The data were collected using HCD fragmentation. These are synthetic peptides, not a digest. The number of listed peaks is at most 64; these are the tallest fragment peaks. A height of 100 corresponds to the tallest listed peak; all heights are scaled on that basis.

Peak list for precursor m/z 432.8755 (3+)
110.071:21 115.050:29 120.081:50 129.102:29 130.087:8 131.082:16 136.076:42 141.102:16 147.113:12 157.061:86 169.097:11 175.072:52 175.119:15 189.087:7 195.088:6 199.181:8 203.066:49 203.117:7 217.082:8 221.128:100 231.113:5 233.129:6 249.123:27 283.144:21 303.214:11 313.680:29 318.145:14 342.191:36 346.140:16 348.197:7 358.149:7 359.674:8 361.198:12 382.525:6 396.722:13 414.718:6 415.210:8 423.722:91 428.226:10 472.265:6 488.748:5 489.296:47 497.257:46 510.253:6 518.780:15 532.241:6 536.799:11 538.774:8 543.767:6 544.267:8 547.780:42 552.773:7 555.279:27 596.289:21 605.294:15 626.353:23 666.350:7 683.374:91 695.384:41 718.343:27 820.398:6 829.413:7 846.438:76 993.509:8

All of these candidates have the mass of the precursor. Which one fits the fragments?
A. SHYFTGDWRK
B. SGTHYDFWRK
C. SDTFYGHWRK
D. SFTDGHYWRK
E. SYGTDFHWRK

Option C, SDTFYGHWRK. Tally of matched b and y ions: 4 for A, 4 for B, 14 for C, 6 for D and 6 for E.

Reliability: secure
Interpreted peaks:
110.071  immonium H
120.081  immonium F
129.102  y1-H2O+
130.087  y1-NH3+
136.076  immonium Y
147.113  y1+
175.072  a2+
189.087  internal-DT-CO
195.088  internal-GH
203.066  b2+
217.082  internal-DT
221.128  internal-TF-CO
231.113  internal-TF-H2O
249.123  internal-TF
303.214  y2+
313.680  y4++
342.191  y5++
358.149  internal-YGH
415.210  y6-NH3++
423.722  y6++
472.265  y3-NH3+
488.748  y7-NH3++
489.296  y3+
497.257  y7++
538.774  y8-H2O++
547.780  y8++
596.289  y9-H2O++
605.294  y9++
626.353  y4+
666.350  y5-NH3+
683.374  y5+
829.413  y6-NH3+
846.438  y6+
993.509  y7+